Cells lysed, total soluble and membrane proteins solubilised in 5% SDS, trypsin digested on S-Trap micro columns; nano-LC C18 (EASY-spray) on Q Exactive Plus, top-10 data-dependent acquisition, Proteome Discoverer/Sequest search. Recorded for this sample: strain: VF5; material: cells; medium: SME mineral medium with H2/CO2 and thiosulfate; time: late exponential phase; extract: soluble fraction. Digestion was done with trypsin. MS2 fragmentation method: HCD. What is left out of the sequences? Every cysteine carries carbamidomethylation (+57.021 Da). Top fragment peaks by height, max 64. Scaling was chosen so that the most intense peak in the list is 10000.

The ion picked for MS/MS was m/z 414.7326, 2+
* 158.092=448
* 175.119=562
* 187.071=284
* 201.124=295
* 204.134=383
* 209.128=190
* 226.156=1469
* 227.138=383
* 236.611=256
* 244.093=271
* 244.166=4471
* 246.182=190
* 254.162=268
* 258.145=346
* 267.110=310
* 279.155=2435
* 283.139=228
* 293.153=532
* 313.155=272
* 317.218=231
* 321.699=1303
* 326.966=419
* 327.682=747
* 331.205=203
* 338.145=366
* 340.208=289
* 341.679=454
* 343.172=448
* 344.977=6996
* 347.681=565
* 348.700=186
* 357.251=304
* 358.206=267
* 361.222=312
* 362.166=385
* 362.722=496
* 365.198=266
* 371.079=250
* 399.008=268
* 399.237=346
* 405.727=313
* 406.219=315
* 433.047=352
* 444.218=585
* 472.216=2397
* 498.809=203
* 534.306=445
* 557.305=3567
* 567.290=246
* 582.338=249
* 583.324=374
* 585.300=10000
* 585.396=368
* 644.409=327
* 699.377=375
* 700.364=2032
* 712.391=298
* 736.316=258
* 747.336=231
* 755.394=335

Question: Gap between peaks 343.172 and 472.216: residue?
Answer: gap=129.044; residue=glutamate (E); residue mass=129.043

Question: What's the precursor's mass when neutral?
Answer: 827.451 Da, found by subtracting 1.00728 from the m/z and multiplying the difference by 2.

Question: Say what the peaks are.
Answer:
y2 244.166
y3 357.251
y5 2+ 321.699
b2 187.071
b3 343.172
b4 472.216
b4 2+ 236.611
b5 585.300
b5 2+ 293.153
b6 2+ 341.679
y2-H2O 226.156
y2-NH3 227.138
b5-H2O 567.290
a4 444.218
a5 557.305
p-H2O 2+ 405.727
p-NH3 2+ 406.219
internal REL 399.237

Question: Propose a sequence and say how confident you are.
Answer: {"ADRELPK": 0.95}

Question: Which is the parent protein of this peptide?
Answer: CTP synthase (pyrG, O67353), residues 211 to 217.